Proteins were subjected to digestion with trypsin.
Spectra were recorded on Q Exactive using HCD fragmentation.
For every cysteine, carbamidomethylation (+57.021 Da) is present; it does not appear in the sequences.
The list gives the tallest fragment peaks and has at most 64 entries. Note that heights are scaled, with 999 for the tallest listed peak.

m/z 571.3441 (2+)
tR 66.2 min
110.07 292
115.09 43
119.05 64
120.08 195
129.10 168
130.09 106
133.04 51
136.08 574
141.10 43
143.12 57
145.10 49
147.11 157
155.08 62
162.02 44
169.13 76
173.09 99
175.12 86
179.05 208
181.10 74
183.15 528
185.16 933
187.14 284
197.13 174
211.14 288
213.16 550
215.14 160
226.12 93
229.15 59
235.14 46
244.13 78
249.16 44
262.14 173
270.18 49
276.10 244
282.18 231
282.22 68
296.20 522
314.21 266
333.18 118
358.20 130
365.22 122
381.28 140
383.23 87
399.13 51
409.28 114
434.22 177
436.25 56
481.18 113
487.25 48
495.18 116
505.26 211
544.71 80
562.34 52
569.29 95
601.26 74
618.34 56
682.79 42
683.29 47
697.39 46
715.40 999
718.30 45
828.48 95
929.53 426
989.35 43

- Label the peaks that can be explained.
  129.10 is y1-H2O, 130.09 is y1-NH3, 145.10 is internal AT-CO, 147.11 is y1, 155.08 is internal AT-H2O, 173.09 is internal AT, 183.15 is internal IP-CO, 185.16 is a2, 187.14 is internal LT-CO, 197.13 is internal LT-H2O, 211.14 is internal IP, 213.16 is b2, 215.14 is internal LT, 244.13 is y2-H2O, 262.14 is y2, 282.18 is internal PIA, 296.20 is b3-H2O, 314.21 is b3, 333.18 is y3, 358.20 is y7++, 383.23 is internal PIAT, 409.28 is b4-H2O, 434.22 is y4, 487.25 is y5-H2O, 505.26 is y5, 562.34 is p-H2O++, 569.29 is internal PIATAD, 618.34 is y6, 697.39 is y7-H2O, 715.40 is y7, 828.48 is y8, 929.53 is y9

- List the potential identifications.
  1) VLTIPIATADK, 99%

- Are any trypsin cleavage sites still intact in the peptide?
  None were missed.

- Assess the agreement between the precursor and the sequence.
  Calculated m/z 571.3450 implies an error of -1.6 ppm.

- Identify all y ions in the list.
  y1, y2, y3, y4, y5, y6, y7, y8 and y9.

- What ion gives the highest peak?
  The ion y7 gives the peak at m/z 715.40; it corresponds to the last 7 residues (PIATADK), charge 1+.